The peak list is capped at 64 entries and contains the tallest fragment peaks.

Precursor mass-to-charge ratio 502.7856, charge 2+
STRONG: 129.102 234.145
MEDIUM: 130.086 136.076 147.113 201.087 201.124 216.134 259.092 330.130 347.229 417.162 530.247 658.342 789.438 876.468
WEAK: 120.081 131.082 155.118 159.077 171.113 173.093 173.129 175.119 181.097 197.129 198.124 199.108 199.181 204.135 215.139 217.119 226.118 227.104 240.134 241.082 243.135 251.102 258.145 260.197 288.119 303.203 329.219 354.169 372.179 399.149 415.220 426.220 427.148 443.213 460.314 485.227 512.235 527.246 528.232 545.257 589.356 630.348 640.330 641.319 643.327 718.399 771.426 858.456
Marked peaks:
147.11 y1 +K
234.15 y2 +S
347.23 y3 +L
460.31 y4 +I
589.36 y5 +E
718.40 y6 +E
789.44 y7 +A
876.47 y8 +S
216.13 b2 +KS
545.26 b5 +AEE
658.34 b6 +I
771.43 b7 +L
858.46 b8 +S
129.10 y1-H2O
130.09 y1-NH3
217.12 y2-NH3
329.22 y3-H2O
198.12 b2-H2O
199.11 b2-NH3
527.25 b5-H2O
528.23 b5-NH3
640.33 b6-H2O
641.32 b6-NH3
630.35 a6
288.12 internal-SAE
330.13 internal-AEE
354.17 internal-EEI-H2O
372.18 internal-EEI
417.16 internal-SAEE
443.21 internal-AEEI
Plausible peptides:
* KSAEEILSK 0.99
Chemical formula: C43H77N11O16
Theoretical neutral mass: 1003.5550 Da
Error: +1.7 ppm
Share of listed intensity explained: 69%
Bond coverage: 8 of 8
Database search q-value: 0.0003
Order not shown by the fragments: none

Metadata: Sample from Treponema denticola ATCC 35405. Sample details: strain: ATCC 35405. Enzymatic digestion was performed using trypsin. Spectra were recorded on Q Exactive using HCD fragmentation.